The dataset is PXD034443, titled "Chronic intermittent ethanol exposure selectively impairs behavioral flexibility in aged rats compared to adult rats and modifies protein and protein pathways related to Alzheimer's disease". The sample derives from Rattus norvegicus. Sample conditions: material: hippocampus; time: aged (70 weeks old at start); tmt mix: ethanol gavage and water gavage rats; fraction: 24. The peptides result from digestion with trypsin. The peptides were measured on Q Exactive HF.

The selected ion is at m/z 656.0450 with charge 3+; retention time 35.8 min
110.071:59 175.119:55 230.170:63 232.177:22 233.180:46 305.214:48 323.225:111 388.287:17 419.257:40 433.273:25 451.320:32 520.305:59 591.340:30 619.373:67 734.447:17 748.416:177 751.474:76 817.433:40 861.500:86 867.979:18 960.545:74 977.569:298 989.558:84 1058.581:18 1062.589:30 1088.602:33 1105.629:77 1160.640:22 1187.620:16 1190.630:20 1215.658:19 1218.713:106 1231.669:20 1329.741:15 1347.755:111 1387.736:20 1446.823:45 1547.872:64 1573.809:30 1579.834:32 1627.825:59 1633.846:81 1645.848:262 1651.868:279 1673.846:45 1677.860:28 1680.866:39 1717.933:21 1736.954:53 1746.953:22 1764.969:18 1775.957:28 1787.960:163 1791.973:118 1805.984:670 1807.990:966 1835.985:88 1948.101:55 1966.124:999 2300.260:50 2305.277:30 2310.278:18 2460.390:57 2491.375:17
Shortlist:
  [TMTpro]-NTVELQPESGK[TMTpro]R (prob. 0.99)
Monoisotopic mass: 1965.1140 Da; Backbone bonds with an ion: 8 of 11; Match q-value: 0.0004; Protein: Protein phosphatase 1G (Ppm1g, F1LNI5); Location: 506-517; Taxon: Rattus norvegicus; Precursor neutral mass: 1965.113 Da; Order taken from the database: P7-E8, S9-K11
Peak identities: y1 (175.119), whole tag (305.214), b1 (419.257), b2 (520.305), b3 (619.373), y4-NH3 (734.447), b4 (748.416), y4 (751.474), b5 (861.500), y6-NH3 (960.545), y6 (977.569), b6 (989.558), y7-NH3 (1088.602), y7 (1105.629), b8 (1215.658), y8 (1218.713), y9-H2O (1329.741), y9 (1347.755), y10 (1446.823), y11 (1547.872), parent (1966.124)